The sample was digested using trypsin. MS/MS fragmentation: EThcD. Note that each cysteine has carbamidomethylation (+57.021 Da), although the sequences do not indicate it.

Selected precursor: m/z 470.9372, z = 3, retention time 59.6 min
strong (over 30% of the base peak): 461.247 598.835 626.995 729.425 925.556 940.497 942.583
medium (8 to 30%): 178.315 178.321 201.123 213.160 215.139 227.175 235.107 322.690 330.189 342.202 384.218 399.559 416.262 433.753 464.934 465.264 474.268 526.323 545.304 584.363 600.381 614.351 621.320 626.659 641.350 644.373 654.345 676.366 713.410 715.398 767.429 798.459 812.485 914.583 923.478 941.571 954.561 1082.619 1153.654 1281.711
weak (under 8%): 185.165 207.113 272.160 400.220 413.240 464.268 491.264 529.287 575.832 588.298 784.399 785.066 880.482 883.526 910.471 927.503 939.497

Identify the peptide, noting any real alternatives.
{"LTPVGEGIVAQAQK": "firm"}

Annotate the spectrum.
474.268 = y4; 545.304 = y5 +A; 644.373 = y6 +V; 322.690 = y6²⁺; 598.835 = y12²⁺; 399.559 = y12³⁺; 330.189 = z3 +AQK; 529.287 = z5 +AQ; 798.459 = z8 +GIV; 927.503 = z9 +E; 641.350 = z13²⁺; 215.139 = b2 +LT; 654.345 = b7; 767.429 = b8 +I; 614.351 = c6; 883.526 = c9 +GIV; 954.561 = c10 +A; 1082.619 = c11 +Q; 1153.654 = c12 +A; 1281.711 = c13 +Q; 464.934 = precursor-H2O³⁺; 465.264 = precursor-NH3³⁺